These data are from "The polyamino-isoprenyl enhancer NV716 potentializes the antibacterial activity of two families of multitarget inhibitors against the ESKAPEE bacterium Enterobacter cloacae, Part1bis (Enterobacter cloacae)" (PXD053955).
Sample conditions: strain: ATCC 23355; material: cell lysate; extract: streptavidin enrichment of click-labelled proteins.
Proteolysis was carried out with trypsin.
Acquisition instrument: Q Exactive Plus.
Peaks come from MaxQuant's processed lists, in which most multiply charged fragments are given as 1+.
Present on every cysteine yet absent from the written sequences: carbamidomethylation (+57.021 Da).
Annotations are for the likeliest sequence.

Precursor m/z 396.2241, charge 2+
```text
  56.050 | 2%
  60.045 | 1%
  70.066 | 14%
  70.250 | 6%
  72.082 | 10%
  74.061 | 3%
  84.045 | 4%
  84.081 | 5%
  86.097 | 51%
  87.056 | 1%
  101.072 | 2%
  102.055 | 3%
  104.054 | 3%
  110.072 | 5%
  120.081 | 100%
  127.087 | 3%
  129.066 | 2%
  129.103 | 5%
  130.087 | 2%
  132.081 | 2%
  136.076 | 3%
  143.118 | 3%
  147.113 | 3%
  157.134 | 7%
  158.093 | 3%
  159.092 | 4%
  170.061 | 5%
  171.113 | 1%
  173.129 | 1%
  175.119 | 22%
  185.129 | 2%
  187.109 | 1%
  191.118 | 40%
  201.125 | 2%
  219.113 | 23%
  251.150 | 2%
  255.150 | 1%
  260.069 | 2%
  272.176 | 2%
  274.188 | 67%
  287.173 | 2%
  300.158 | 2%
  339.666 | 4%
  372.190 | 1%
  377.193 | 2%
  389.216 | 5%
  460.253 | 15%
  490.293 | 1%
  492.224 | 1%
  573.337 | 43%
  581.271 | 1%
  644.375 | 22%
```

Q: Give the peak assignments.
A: y1 175.119; y2 274.188; y3 389.216; y4 460.253; y5 573.337; y5(2+) 287.173; y6 644.375; b2 219.113; y1-NH3 158.093; y3-NH3 372.190; a2 191.118; internal AL-CO 157.134; internal AL 185.129; internal LAD 300.158; imm. V 72.082; imm. L/I 86.097; imm. F 120.081

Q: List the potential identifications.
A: FALADVR, probability 99%